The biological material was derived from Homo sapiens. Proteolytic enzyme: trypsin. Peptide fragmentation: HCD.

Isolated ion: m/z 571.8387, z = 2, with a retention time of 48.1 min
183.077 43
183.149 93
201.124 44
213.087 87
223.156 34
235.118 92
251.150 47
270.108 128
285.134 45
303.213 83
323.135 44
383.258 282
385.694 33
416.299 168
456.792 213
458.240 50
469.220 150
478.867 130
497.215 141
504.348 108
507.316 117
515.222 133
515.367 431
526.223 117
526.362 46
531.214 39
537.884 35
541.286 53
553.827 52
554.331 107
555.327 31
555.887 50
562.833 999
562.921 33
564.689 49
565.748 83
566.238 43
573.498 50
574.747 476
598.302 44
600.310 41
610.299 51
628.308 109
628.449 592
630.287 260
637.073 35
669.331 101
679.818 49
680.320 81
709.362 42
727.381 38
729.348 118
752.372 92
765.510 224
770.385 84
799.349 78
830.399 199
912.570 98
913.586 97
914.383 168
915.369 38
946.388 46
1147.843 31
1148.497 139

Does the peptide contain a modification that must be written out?
None to report.

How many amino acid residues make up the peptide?
A total of 9 residues.

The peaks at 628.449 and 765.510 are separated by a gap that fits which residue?
Measured gap 137.061 versus residue mass 137.059: a match to histidine (H).

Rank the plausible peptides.
ETFHLVLKR
Confidence in the match: secure
Competing matches: none

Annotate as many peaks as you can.
303.213 y2 +KR
416.299 y3 +L
515.367 y4 +V
628.449 y5 +L
765.510 y6 +H
383.258 y6(2+)
912.570 y7 +F
456.792 y7(2+)
507.316 y8(2+) +T
515.222 b4
628.308 b5 +L
727.381 b6 +V
213.087 b2-18
497.215 b4-18
610.299 b5-18
709.362 b6-18
600.310 a5
562.833 parent-18(2+)
223.156 int. HL-28
251.150 int. HL
285.134 int. FH

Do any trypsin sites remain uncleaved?
The peptide has 1, after K8.

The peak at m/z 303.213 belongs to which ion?
That peak, m/z 303.213, is y2: the last 2 residues (KR), charge 1+.